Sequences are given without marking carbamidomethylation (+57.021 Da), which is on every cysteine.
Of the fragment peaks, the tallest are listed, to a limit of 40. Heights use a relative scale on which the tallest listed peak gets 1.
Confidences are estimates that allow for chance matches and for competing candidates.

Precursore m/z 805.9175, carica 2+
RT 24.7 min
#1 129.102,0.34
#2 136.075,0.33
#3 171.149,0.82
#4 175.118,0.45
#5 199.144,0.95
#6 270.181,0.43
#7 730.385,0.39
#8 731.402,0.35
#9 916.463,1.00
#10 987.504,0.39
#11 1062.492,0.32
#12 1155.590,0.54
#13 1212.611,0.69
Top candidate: VVAEGPAAWNELQAR
Est. probability: 99%
Other possibilities: none
PTMs: none
Residues the ladder does not order: P6-A7, N10-A14
Assignments: a2 = 171.15, y1 = 175.12, b2 = 199.14, b3 = 270.18, y6 = 730.39, y7 = 916.46, y8 = 987.50, y10 = 1155.59, y11 = 1212.61

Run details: Sample conditions: material: biological traces on historical clothing; extract: SDS-PAGE single band, trypsin digest. Peptides were generated by digestion with trypsin. Recorded on Orbitrap Astral.